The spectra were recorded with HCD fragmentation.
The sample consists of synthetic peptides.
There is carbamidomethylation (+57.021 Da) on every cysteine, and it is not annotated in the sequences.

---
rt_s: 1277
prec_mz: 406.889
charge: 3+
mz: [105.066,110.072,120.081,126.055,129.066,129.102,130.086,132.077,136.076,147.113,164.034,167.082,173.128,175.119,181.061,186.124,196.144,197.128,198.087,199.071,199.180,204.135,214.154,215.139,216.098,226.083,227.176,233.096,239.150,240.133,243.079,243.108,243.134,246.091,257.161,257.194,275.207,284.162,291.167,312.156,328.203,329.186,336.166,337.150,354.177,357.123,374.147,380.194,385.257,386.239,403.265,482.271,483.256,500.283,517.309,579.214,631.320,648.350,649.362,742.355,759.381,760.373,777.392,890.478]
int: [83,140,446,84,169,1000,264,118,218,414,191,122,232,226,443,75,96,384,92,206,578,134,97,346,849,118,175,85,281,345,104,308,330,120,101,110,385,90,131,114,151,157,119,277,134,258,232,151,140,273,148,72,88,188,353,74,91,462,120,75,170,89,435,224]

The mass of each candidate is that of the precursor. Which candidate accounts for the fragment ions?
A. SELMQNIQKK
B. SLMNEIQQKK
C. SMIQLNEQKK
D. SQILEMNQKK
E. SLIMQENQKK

Choose D, SQILEMNQKK. Matched b and y ion counts: 3 for A, 3 for B, 3 for C, 9 for D and 4 for E.

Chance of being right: 0.99
Assignments:
  129.10 y1-H2O
  130.09 y1-NH3
  147.11 y1
  198.09 b2-H2O
  199.07 b2-NH3
  216.10 b2
  275.21 y2
  312.16 b3-NH3
  329.19 b3
  374.15 internal MNQ
  380.19 y6-H2O^2
  385.26 y3-H2O
  386.24 y3-NH3
  403.27 y3
  500.28 y4-NH3
  517.31 y4
  631.32 y5-NH3
  648.35 y5
  759.38 y6-H2O
  777.39 y6
  890.48 y7